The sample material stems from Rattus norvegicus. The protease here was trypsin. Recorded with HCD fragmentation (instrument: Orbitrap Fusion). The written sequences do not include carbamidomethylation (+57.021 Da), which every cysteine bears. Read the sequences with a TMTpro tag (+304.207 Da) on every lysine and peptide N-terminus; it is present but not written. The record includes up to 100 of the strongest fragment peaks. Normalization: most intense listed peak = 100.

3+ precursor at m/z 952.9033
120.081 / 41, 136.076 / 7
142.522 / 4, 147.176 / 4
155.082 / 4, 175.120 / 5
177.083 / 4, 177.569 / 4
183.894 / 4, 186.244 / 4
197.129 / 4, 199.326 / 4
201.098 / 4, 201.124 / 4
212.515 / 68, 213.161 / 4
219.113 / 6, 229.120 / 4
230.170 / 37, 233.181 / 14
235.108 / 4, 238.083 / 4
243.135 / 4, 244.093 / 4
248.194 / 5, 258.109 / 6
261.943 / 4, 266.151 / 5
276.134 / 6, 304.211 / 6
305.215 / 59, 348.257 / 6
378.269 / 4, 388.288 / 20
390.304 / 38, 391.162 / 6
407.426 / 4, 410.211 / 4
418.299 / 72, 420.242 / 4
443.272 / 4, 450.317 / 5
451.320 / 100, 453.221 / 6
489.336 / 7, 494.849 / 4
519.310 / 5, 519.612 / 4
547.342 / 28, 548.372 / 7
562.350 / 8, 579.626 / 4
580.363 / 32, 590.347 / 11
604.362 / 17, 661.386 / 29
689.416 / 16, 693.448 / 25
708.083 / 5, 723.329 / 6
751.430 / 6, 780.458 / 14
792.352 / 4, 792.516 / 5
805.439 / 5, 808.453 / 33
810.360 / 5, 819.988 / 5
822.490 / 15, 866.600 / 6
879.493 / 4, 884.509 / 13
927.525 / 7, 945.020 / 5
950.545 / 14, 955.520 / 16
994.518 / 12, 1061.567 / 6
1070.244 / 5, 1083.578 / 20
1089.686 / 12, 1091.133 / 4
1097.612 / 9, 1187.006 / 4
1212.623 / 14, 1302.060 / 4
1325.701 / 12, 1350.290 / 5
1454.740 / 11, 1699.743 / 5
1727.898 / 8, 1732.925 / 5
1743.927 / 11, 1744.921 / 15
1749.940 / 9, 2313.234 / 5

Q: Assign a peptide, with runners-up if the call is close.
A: IADFQDVLKEPSIVLEK
Match probability: 0.99

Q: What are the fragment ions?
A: 120.08: immonium F | 305.22: whole tag | 390.30: a1 | 391.16: int. DFQ | 418.30: b1 | 451.32: y1 | 489.34: b2 | 562.35: y2-H2O | 580.36: y2 | 604.36: b3 | 693.45: y3 | 751.43: b4 | 792.52: y4 | 819.99: b9^2 | 879.49: b5 | 884.51: b10^2 | 994.52: b6 | 1089.69: y7